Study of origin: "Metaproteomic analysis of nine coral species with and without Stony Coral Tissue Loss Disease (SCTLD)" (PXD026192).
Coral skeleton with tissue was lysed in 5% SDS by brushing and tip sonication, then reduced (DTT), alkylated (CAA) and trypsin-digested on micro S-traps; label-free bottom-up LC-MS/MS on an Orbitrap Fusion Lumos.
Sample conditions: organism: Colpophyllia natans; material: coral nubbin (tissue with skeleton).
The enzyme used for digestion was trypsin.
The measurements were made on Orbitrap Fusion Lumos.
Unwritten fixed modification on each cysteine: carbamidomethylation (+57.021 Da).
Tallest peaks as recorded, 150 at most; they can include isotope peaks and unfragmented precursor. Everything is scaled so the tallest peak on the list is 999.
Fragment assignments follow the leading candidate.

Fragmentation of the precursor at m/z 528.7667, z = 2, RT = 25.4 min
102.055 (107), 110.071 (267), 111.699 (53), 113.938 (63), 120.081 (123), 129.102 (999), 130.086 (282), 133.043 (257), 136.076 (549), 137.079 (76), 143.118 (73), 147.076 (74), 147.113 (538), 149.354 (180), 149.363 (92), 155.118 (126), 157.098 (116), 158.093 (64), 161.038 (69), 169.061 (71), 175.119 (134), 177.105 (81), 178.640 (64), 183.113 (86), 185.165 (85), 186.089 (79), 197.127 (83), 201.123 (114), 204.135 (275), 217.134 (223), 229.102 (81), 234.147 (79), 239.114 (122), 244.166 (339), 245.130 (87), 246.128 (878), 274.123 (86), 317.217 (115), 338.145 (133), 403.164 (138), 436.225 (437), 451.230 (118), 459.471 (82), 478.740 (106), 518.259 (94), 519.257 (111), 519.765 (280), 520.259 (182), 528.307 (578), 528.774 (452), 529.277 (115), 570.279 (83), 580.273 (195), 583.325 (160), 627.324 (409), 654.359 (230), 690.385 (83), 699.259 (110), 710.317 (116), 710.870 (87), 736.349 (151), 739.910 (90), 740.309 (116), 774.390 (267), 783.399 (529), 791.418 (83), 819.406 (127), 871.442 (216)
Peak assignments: imm(E) = 102.055, imm(H) = 110.071, y1-18 = 129.102, y1-17 = 130.086, a1 = 133.043, y1 = 147.113, y2 = 204.135, a2 = 246.128, b2 = 274.123, y3 = 317.217, internal-EAH = 338.145, b3 = 403.164, internal-LEAH = 451.230, parent-18(2+) = 519.765, y5 = 583.325, y6 = 654.359, b6 = 740.309, y7 = 783.399
Match: CLEAHEIGK
Match probability: 0.90
Modified residues: only the fixed ones; Elemental formula: C44H73N13O15S